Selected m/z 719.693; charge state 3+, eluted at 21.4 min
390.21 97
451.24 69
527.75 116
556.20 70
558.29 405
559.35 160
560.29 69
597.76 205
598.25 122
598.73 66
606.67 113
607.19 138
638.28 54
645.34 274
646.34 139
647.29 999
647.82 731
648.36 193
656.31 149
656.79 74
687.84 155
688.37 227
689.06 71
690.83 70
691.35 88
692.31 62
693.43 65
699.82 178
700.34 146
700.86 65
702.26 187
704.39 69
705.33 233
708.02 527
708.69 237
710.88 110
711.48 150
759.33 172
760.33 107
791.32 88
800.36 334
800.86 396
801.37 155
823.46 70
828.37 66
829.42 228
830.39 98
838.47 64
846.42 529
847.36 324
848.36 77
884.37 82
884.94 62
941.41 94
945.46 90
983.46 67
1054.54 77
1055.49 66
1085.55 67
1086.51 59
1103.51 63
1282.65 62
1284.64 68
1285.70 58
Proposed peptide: (tmtpro)-SSGSSSSGLGTVSNSPASQR
Probability correct: 0.90
Chemical formula: C79[13C]7H146N26[15N]2O36
Matched intensity: 51%
Bonds covered: 9 of 19
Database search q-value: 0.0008
Species: Homo sapiens
Observed mass: 2156.057 Da
Fragment matches: b12-H2O++ at 647.29 | y8+ at 846.42 | y5+ at 558.29 | b15++ at 800.86 | y8+ isotope at 847.36 | y6+ at 645.34 | y8-NH3+ at 829.42 | b11-H2O++ at 597.76 | b13++ at 699.82 | y7+ at 759.33 | y5+ isotope at 559.35 | b12++ at 656.31 | y6+ isotope at 646.34 | b11++ at 607.19 | y7+ isotope at 760.33 | y8-NH3+ isotope at 830.39 | y3+ at 390.21 | b8+ at 941.41 | y9+ at 945.46 | b7+ or b17++ at 884.37 | b9+ at 1054.54 | b10++ at 556.20 | b13-H2O++ at 690.83 | a2+ at 451.24 | y11-H2O+ at 1085.55 | y8-H2O+ at 828.37 | y11+ at 1103.51

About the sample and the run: Species: Homo sapiens. The sample: strain: Ramos; material: cells; extract: streptavidin enrichment of probe-labelled proteins (protein-directed ABPP); method: TMT multiplex, MS3, Orbitrap; multiplexed conditions: DMSO or competitors FWG-1A, FWG-1B, FWG-2A, FWG-2B (50 µM, 3 h) followed by alkyne probes FWG-3A, FWG-3B, FWG-4A, FWG-4B (10 µM, 1 h); fraction: 06. The sample was digested using trypsin. The experiment used CID for fragmentation. MS2 resolution: low (0.5 m/z tolerance).